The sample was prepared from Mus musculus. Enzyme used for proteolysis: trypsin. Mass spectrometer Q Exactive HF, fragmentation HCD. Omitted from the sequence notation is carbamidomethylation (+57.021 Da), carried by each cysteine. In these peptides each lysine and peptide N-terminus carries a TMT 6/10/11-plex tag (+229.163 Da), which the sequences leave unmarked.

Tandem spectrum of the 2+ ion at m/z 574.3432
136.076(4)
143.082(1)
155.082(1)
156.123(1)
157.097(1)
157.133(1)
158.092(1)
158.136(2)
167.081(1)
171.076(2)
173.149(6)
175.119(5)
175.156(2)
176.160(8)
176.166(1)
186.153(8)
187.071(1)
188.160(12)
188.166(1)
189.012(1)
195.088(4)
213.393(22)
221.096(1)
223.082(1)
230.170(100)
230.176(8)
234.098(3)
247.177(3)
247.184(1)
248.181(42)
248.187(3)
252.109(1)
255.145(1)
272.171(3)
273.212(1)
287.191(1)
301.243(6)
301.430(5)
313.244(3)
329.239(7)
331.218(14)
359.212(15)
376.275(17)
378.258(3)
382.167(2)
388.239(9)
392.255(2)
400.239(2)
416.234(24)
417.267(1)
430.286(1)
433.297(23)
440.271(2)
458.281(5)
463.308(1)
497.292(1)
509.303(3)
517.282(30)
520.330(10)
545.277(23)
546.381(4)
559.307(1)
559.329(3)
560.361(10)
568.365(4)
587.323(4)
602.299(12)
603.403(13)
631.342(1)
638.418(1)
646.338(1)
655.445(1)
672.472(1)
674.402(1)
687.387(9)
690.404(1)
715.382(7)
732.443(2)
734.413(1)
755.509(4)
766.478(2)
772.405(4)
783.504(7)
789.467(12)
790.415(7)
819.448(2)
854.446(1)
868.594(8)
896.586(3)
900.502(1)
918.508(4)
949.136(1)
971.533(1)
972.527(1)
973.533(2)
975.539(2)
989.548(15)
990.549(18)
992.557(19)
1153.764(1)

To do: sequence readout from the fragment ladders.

From precursor m/z 574.3432 and charge 2+, the neutral mass comes to 1146.672 Da.

y ladder as read from the C-terminus, with water plus a proton (19.018) as the base:
y1 376.275: +357.257 = K(+229.16)
y2 433.297: +57.022 = G
y3 546.381: +113.084 = L/I
y4 603.403: +57.022 = G
y5 732.443: +129.040 = E
y6 789.467: +57.024 = G
From the end of the y ladder to the whole peptide (MH+): 358.21 = E with the terminal +229.16

b-ion ladder, read starting at the N-terminus, from a single proton (1.007):
b1 359.212: +358.205 = E with the terminal +229.16
b2 416.234: +57.022 = G
b3 545.277: +129.043 = E
b4 602.299: +57.022 = G
b5 715.382: +113.083 = L/I
b6 772.405: +57.023 = G
Going from the last b ion to the whole peptide (MH+ minus water): 357.26 = K(+229.16)

Match = EGEGLGK, mass (calc.) = 1146.665 Da. Telling L from I takes more than these masses.

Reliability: 99%
Identified fragments: whole tag at 230.170, a3 at 517.282, b2 at 416.234, b3 at 545.277, y2 at 433.297, y1 at 376.275, b1 at 359.212, a1 at 331.218, y4 at 603.403, y6 at 789.467, b4 at 602.299, a2 at 388.239, a5 at 687.387, b5 at 715.382, b6 at 772.405, y3 at 546.381, y5 at 732.443